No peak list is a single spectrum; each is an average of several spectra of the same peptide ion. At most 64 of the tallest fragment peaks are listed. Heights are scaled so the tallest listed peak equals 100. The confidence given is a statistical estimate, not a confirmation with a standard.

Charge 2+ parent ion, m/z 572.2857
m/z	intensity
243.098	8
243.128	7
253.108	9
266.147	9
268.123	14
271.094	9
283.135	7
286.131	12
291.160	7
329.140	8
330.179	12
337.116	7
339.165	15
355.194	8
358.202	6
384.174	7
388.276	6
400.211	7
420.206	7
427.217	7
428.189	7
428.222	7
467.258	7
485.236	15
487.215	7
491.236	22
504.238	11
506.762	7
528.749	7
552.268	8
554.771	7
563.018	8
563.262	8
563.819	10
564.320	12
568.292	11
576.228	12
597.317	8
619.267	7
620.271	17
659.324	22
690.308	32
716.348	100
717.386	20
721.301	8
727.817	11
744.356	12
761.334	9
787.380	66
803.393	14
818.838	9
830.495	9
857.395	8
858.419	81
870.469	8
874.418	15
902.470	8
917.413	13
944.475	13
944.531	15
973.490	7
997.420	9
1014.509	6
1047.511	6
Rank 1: EGVAAGPAAEGSK (confident, 99%)
PTMs: none | Elemental formula: C47H78N14O19 | Matched intensity: 48% | Residues whose order the peaks leave open: G2-V3, P7-A8, G11-S12
Explained peaks:
| m/z | ion |
|---|---|
| 268.12 | b3-H2O |
| 286.13 | b3 |
| 291.16 | y3 |
| 329.14 | int AAEG |
| 330.18 | y7 2+ |
| 339.17 | b4-H2O |
| 400.21 | a5 |
| 420.21 | y4 |
| 428.22 | b5 |
| 485.24 | b6 |
| 491.24 | y5 |
| 563.26 | prec-H2O 2+ |
| 659.32 | y7 |
| 716.35 | y8 |
| 787.38 | y9 |
| 858.42 | y10 |
| 997.42 | b12 |
| 1014.51 | y12 |

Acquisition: Species: Zea mays. Spectra were acquired by CID fragmentation.